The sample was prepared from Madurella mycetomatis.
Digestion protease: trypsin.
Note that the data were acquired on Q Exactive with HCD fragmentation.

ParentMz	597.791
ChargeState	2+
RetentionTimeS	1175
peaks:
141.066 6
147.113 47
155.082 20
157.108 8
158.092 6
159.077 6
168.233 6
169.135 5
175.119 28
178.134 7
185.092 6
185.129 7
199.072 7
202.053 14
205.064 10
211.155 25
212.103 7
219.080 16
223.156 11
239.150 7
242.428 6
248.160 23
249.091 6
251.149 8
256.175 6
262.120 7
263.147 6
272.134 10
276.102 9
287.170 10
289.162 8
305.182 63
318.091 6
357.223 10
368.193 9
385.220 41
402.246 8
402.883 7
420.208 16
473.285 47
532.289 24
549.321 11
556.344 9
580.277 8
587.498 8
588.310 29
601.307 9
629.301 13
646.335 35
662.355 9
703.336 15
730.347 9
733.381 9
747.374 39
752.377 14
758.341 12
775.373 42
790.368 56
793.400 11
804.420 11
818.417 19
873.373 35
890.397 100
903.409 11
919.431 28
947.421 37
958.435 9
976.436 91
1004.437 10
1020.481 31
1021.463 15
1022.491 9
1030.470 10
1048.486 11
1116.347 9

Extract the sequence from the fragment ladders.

The neutral mass calculated from the precursor m/z 597.791 and charge 2+ is 1193.567 Da.

y ladder (C-terminus first), start = water + proton (19.018):
y1 147.113: +128.095 = K
y2 248.160: +101.047 = T
y3 305.182: +57.022 = G
y4 420.208: +115.026 = D
Subtracting the last y ion from MH+: 774.37 = residues not identified by this step

b ions read from the N-terminal end; the starting point is a proton (1.007):
b2 256.175: +255.168 = a gap consistent with R + V
b3 385.220: +129.045 = E
b4 532.289: +147.069 = F
b5 646.335: +114.046 = N
b6 775.373: +129.038 = E
b7 890.397: +115.024 = D
b8 947.421: +57.024 = G
(MH+ - H2O) less the final b ion: 229.14 = a gap consistent with K + T

Sequence with mass gaps: (255.168 Da)EFNEDGTK.

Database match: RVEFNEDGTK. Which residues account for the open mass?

RV accounts for the 255.168 gap (calc. 255.170).
Total: 1193.568 Da calculated, 1193.567 Da from the precursor.

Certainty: 99%
Interpreted peaks: 141.066 = int(GT-H2O) | 147.113 = y(1) | 159.077 = int(GT) | 239.150 = b(2)-NH3 | 248.160 = y(2) | 256.175 = b(2) | 262.120 = int(FN) | 287.170 = y(3)-H2O | 305.182 = y(3) | 357.223 = a(3) | 368.193 = b(3)-NH3 | 385.220 = b(3) | 420.208 = y(4) | 532.289 = b(4) | 629.301 = b(5)-NH3 | 646.335 = b(5) | 747.374 = a(6) | 758.341 = b(6)-NH3 | 775.373 = b(6) | 873.373 = b(7)-NH3 | 890.397 = b(7) | 919.431 = a(8) | 947.421 = b(8)
Likely interfering peptide: AM[+15.9949]GESDDALNR/2 at m/z 597.76, with 175.119 = y(1) | 219.080 = b(2) | 276.102 = b(3) | 289.162 = y(2) | 402.246 = y(3) | 473.285 = y(4) | 588.310 = y(5) | 703.336 = y(6) | 790.368 = y(7) | 976.436 = y(9)